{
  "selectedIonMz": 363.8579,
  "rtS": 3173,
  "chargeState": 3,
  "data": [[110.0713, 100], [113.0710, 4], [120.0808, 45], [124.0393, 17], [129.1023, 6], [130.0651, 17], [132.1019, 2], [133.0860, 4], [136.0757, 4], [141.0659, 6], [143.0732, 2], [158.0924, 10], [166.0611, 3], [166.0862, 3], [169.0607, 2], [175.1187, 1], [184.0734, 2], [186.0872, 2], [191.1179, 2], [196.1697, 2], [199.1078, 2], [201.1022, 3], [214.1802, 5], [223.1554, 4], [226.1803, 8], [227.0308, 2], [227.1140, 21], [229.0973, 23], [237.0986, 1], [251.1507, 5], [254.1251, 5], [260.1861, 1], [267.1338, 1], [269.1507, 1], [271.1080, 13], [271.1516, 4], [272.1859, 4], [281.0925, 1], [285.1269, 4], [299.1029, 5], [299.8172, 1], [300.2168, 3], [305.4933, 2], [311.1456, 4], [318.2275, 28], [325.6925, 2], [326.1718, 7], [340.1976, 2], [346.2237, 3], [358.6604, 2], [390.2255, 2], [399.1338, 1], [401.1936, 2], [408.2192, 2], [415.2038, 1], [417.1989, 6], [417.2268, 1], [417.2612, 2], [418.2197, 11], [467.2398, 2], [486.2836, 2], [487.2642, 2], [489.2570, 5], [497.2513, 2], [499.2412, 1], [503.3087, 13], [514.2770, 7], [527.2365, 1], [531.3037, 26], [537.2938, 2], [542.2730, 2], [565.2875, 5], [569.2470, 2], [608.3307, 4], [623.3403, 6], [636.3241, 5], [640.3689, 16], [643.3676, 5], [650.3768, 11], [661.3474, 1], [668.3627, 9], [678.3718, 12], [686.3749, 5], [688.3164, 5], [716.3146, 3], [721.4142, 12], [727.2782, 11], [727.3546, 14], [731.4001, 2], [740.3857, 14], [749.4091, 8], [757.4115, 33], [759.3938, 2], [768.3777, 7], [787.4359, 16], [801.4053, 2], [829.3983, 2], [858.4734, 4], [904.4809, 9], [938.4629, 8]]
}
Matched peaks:
227.1140,y(2) +HA
340.1976,y(3) +L
487.2642,y(4) +F
643.3676,y(5) +R
757.4115,y(6) +N
904.4809,y(7) +F
186.0872,b(2) +NA
740.3857,y(6)-NH3
169.0607,b(2)-NH3
158.0924,a(2)
417.2612,internal RFL
418.2197,internal FNR
489.2570,internal AFNR
531.3037,internal NRFL
565.2875,internal FNRF
110.0713,immonium H
120.0808,immonium F
Putative peptide: NAFNRFLHA
Estimated probability: 0.99
Mods: none | Theoretical neutral mass: 1088.5516 Da | Cleavages seen: 6 of 8 | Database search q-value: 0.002 | From protein: Vacuolar protein sorting-associated protein 28 homolog (VPS28, Q9UK41) | Protein positions: 213-221

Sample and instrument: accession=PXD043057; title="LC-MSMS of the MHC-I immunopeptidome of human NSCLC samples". The analysed material came from Homo sapiens. Proteogenomic study of the MHC class I immunopeptidome of primary non-small cell lung cancer tumors, using sample-specific RNA-seq databases to identify MHC I-associated peptides and classify them as mutated or unmutated tumor antigens. All runs are tumor samples from individual patients, some injected twice, with no treatment or control groups. Experimental condition: material: lung tumor tissue; clinical group: non-small cell lung carcinoma; extract: MHC class I immunoprecipitation (W6/32), eluted peptides. Take into account that no protease digestion was applied to these peptides. Spectrometer: orbitrap.